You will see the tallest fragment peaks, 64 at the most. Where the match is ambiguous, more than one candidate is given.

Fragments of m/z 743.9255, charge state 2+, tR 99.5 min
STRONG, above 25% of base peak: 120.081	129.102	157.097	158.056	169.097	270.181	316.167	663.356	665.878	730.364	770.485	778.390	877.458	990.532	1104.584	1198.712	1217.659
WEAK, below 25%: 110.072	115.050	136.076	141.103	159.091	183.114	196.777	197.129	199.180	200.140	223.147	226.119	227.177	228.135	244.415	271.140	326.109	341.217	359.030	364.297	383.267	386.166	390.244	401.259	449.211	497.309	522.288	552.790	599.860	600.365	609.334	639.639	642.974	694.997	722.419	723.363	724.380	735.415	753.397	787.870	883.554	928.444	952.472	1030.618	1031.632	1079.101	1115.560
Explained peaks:
  129.102 a1
  157.097 b1
  199.180 int(LL-CO)
  200.140 int(LN-CO)
  227.177 int(LL)
  228.135 int(LN)
  270.181 b2
  341.217 int(LLN)
  383.267 b3
  390.244 y3
  497.309 b4
  552.790 y9^2
  609.334 y10^2
  663.356 y5
  665.878 y11^2
  735.415 precursor-NH3^2
  778.390 y6
  877.458 y7
  990.532 y8
  1104.584 y9
  1217.659 y10
Best hit: [Carbamyl]-LLLNLVDC[Carbamidomethyl]IRSK
Posterior probability: 99%
Elemental formula: C64H115N19O19S | Backbone bonds with an ion: 8 of 11 | Taxon: Homo sapiens | Measured neutral mass: 1485.836 Da | Order not fixed by the main ion series: C8-I9, R10-K12

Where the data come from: The sample material stems from Homo sapiens. Sample conditions: strain: U2OS; treatment: hydroxyurea; time: 24 h; extract: His10-SUMO-2 conjugate purification (denaturing). Digested with trypsin. Fragmentation type: HCD.